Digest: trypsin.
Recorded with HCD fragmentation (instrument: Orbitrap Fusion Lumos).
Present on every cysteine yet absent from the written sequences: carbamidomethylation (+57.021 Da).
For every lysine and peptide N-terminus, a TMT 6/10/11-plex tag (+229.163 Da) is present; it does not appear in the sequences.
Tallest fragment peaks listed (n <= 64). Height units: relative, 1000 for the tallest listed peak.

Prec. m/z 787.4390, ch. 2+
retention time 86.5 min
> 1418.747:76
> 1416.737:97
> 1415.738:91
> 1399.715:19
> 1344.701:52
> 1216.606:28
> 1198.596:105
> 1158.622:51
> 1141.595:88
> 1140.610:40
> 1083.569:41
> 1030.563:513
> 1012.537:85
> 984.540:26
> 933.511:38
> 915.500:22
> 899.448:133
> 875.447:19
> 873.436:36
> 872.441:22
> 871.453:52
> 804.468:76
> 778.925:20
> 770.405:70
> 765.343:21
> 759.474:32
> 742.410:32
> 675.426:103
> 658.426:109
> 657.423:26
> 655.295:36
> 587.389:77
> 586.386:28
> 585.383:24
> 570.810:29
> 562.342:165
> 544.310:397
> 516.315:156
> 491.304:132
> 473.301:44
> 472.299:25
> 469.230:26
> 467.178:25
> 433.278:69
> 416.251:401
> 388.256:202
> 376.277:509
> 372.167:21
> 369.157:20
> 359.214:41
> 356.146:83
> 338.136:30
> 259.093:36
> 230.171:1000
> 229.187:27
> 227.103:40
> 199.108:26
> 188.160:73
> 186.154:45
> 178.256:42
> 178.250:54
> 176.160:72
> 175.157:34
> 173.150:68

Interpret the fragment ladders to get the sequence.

With m/z 787.4390 and charge 2+, the precursor has a neutral mass of 1572.863 Da.

y series, C-terminal residue first, counted from water plus a proton (19.018):
y1 376.277: +357.259 = K(+229.16)
y2 491.304: +115.027 = D
y3 562.342: +71.038 = A
y4 675.426: +113.084 = L/I
y5 804.468: +129.042 = E
y6 933.511: +129.043 = E
y7 1030.563: +97.052 = P
y8 1158.622: +128.059 = Q
Last y -> MH+ (whole peptide): 415.25 = W with the terminal +229.16

b series, N-terminal end first, starting from the mass of a proton (1.007):
b1 416.251: +415.244 = W with the terminal +229.16
b2 544.310: +128.059 = Q
b4 770.405: +226.095 = maybe E + P; order not shown
b5 899.448: +129.043 = E
b6 1012.537: +113.089 = L/I
b7 1083.569: +71.032 = A
b8 1198.596: +115.027 = D
Gap from the last b ion to MH+ - H2O: 357.26 = K(+229.16)

Spectrum assigned to WQPEELADK (calc. 1572.855 Da). The masses do not tell L from I, so that choice is not read from the ladders.

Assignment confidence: very strong, 99%
Labelled peaks: {"internal PE-CO": 199.108, "internal PE": 227.103, "intact tag": 230.171, "internal EE": 259.093, "internal PEE-H2O": 338.136, "internal PEE": 356.146, "y1": 376.277, "a1": 388.256, "b1": 416.251, "internal PEEL": 469.230, "y2": 491.304, "a2": 516.315, "b2": 544.310, "y3": 562.342, "y8-H2O^2": 570.810, "internal PEELAD": 655.295, "y4": 675.426, "a4": 742.410, "b4": 770.405, "p-NH3^2": 778.925, "y5": 804.468, "a5": 871.453, "b5": 899.448, "y6-H2O": 915.500, "y6": 933.511, "a6": 984.540, "b6": 1012.537, "y7": 1030.563, "b7": 1083.569, "y8-H2O": 1140.610, "y8-NH3": 1141.595, "y8": 1158.622, "b8": 1198.596}